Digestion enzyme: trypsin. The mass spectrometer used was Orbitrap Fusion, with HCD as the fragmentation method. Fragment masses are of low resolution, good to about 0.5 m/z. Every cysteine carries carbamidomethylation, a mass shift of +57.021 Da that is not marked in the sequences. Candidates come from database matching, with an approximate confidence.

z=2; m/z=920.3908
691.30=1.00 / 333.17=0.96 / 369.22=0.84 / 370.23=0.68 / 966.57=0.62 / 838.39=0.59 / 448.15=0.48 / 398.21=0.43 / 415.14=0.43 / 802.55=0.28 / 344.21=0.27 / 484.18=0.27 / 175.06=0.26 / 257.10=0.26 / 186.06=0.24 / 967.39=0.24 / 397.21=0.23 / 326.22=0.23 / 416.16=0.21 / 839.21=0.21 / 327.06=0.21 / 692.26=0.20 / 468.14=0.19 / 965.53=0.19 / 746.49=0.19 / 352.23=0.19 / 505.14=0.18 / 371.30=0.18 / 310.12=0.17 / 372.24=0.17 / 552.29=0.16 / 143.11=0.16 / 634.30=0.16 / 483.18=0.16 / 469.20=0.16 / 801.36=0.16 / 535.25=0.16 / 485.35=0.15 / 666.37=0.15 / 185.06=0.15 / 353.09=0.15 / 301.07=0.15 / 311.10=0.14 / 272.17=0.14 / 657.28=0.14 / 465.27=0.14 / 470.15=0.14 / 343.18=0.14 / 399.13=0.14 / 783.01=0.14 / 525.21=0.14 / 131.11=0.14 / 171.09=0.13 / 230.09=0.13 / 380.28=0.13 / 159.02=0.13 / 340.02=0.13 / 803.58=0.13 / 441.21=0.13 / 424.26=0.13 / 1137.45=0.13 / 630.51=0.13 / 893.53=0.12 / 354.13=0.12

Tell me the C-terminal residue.
Arginine [R].

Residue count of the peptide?
Residues: 17.

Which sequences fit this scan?
GLGDCGDAQQFGWDGTR
Estimated confidence: confident
Other possibilities: none found

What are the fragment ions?
y1: 175.06
y3: 333.17
y4: 448.15
y5: 634.30
y6: 691.30
y7: 838.39
y8: 966.57
b2: 171.09
b4: 343.18
b7-H2O: 657.28
a2: 143.11
imm W: 159.02
y6 13C: 692.26
y7 13C: 839.21
y8 13C: 967.39

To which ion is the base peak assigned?
The signal at m/z 691.30 corresponds to y6, namely the last 6 residues (GWDGTR), charge 1+.

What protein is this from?
DUF1176 domain-containing protein (N4G62_10320, A0ABU5LR69, Sphingomonas sanguinis), residues 291 to 307.

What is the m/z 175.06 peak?
The annotation at m/z 175.06 is y1, which stands for the last residue (R), charge 1+.

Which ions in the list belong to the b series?
b2 and b4.